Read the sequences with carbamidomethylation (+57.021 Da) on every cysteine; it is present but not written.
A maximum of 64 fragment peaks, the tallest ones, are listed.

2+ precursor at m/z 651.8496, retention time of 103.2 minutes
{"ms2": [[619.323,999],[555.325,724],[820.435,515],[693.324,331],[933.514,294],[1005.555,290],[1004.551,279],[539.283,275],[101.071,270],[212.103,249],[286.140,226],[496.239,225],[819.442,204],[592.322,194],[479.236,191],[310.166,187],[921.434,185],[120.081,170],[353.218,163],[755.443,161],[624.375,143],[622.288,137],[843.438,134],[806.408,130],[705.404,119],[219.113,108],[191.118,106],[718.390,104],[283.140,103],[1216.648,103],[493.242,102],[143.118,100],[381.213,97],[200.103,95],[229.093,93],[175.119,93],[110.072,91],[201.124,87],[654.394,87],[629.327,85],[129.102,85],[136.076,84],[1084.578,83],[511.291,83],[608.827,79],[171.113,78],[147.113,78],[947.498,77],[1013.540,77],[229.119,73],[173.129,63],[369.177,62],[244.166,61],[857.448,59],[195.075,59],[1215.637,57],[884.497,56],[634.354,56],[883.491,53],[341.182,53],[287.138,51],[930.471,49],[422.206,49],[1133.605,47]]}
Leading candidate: FAAGLGQLDWPK
Chance of being right: 90%
Mods: none
Calculated monoisotopic mass: 1301.6768 Da
Precursor mass error: +6.0 ppm
Intensity explained: 12%
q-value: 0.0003
Residues whose order the peaks leave open: F1-A2, G4-L5, G6-W10
Explained peaks: [(101.071, "immonium Q"), (120.081, "immonium F"), (129.102, "y(1)-18"), (147.113, "y(1)"), (191.118, "a(2)"), (219.113, "b(2)"), (244.166, "y(2)"), (843.438, "y(7)"), (1013.540, "y(9)"), (1084.578, "y(10)")]
Apparently also in the isolation window: NNIHIIDLAQTVPM[Oxidation]LSR (3+, m/z 651.02): y(1) 175.119, b(2) 229.093, b(4) 479.236, b(5) 592.322, y(5) 619.323, b(6) 705.404, y(6) 718.390, y(7) 819.442, b(7) 820.435, b(8) 933.514, y(8) 947.498, b(9) 1004.551

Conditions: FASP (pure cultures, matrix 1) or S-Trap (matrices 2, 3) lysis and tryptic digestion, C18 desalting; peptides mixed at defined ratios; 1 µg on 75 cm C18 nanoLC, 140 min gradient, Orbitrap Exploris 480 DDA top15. Peptides were produced with trypsin as the protease. The spectra come from Orbitrap Exploris 480, and fragmentation was by HCD.